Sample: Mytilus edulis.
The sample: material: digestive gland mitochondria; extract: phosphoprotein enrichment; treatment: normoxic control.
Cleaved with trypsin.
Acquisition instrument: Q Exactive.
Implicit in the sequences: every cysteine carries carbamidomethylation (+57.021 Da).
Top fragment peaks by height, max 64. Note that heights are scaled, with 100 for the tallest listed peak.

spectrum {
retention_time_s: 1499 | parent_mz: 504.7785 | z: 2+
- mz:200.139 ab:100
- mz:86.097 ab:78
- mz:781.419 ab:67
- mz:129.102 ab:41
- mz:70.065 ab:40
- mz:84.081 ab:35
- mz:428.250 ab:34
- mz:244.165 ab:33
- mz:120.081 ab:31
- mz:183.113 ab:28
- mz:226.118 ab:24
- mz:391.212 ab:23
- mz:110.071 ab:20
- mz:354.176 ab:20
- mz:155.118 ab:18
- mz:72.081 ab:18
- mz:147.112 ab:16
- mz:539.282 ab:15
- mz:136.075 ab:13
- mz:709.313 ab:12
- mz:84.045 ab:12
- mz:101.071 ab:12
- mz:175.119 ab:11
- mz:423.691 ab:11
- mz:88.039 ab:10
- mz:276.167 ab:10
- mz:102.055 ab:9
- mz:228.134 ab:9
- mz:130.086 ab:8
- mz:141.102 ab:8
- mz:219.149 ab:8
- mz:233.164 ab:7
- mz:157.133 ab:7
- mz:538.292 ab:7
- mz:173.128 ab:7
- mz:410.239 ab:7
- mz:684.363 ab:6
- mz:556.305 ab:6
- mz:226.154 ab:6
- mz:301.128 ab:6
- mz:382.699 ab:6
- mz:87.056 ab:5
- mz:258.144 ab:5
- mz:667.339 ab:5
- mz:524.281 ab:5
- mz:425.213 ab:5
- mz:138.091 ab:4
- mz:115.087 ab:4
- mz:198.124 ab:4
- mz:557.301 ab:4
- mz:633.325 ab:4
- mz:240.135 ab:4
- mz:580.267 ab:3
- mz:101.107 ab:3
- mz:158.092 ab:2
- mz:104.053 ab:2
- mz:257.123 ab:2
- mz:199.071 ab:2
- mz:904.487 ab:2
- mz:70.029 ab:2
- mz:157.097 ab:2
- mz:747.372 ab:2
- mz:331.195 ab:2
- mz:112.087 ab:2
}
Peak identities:
- y1, 147.112
- y2, 244.165
- y3, 331.195
- y4, 428.250
- y5, 556.305
- y6, 684.363
- y7, 781.419
- y7(2+), 391.212
- b2, 228.134
- y1-H2O, 129.102
- y1-NH3, 130.086
- y2-H2O, 226.154
- y4-H2O, 410.239
- y5-H2O, 538.292
- y5-NH3, 539.282
- y6-NH3, 667.339
- y7-NH3(2+), 382.699
- b7-H2O, 747.372
- a1, 87.056
- a2, 200.139
- internal PQ-CO, 198.124
- internal PQ, 226.118
- internal QQ, 257.123
- internal PQQ, 354.176
- P immonium, 70.065
- Q-NH3 immonium, 84.045
- K-NH3 immonium, 84.081
- L/I immonium, 86.097
- Q immonium, 101.071
- K immonium, 101.107
Assignment: NLPQQPSPK
Probability correct: 99%
Runners-up: none in contention
PTMs: none | Formula: C44H73N13O14 | Calculated mass: 1007.5400 Da | Intensity explained: 69% | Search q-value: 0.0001 | From protein: Transmembrane protein 143 (MEDL_32206, A0A8S3SL11) | Taxon: Mytilus edulis | Order not shown by the fragments: N1-L2